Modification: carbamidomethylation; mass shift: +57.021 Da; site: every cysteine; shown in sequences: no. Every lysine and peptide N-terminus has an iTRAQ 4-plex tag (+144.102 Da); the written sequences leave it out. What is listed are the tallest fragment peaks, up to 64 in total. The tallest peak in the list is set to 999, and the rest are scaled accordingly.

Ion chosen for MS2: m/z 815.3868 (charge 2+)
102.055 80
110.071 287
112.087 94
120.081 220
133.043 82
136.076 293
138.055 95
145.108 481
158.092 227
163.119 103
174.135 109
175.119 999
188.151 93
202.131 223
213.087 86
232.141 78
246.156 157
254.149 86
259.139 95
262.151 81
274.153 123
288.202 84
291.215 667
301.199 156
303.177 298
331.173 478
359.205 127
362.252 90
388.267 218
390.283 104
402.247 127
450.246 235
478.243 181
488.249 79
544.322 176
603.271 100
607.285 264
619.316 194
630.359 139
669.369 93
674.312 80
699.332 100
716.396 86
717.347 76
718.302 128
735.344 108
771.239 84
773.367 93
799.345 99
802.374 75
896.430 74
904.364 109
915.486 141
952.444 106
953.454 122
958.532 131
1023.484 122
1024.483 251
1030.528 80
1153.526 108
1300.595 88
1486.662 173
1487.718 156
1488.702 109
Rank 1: GEFEAGFETGGQTR - near certain
Modified residues: only the fixed ones
Molecular formula: C67[13C]3H104N19[15N]O25
Theoretical neutral mass: 1628.7552 Da
Precursor mass error: +2.3 ppm
Share of listed intensity explained: 44%
Cleavages seen: 8 of 13
Protein match: HBS1-like protein (Hbs1l, Q69ZS7)
Residues: 372-385
Peak annotations: y1+ 175.12 | intact tag 145.11 | b2+ 331.17 | a2+ 303.18 | b4+ 607.29 | a3+ 450.25 | y1-NH3+ 158.09 | b1+ 202.13 | imm F 120.08 | y6+ 619.32 | b3+ 478.24 | y9+ iso1 953.45 | y10+ 1023.48 | a1+ 174.14 | b6+ 735.34 | y9+ 952.44 | y2-NH3+ 259.14 | imm R-NH3 112.09 | imm E 102.06

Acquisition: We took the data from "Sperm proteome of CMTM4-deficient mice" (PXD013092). This sample is of Mus musculus origin. The sample: material: sperm; itraq mix: Cmtm4 knockout and wild type. Protease used: trypsin. Data were collected on Q Exactive.